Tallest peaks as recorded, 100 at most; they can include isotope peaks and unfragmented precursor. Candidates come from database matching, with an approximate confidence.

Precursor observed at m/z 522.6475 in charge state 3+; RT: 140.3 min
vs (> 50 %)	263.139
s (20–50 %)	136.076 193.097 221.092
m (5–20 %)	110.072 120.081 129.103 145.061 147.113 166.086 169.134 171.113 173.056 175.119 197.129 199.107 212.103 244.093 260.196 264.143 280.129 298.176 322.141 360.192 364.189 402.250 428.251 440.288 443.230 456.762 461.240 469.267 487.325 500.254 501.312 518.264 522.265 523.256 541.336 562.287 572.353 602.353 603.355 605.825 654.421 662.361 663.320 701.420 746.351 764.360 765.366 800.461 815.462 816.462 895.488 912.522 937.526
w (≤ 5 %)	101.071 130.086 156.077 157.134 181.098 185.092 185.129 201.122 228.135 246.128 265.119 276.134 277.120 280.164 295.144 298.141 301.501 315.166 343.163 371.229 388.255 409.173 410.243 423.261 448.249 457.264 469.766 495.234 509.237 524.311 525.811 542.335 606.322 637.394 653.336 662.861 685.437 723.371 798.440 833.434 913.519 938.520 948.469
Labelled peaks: 147.11 y1; 260.20 y2; 388.26 y3; 487.33 y4; 602.35 y5; 701.42 y6; 815.46 y7; 912.52 y8; 456.76 y8++; 315.17 b2; 428.25 b3; 541.34 b4; 654.42 b5; 129.10 y1-H2O; 130.09 y1-NH3; 371.23 y3-NH3; 798.44 y7-NH3; 895.49 y8-NH3; 448.25 y8-NH3++; 298.14 b2-NH3; 410.24 b3-H2O; 524.31 b4-NH3; 637.39 b5-NH3; 343.16 int DVQ; 101.07 immonium Q; 457.26 y8++ isotope; 542.34 b4 isotope; 603.36 y5 isotope; 816.46 y7 isotope; 913.52 y8 isotope
Matches: {"(cam)-EKLILPNVDVQLK": 0.35, "EK(cam)LILPNVDVQLK": 0.35}
Positional isomers that this scan does not fully resolve.

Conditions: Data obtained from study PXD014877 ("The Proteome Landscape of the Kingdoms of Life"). Sample conditions: organism: Gallus gallus; fraction: high-pH fraction 7. The proteins were cleaved with trypsin. Measured on Q Exactive (HCD).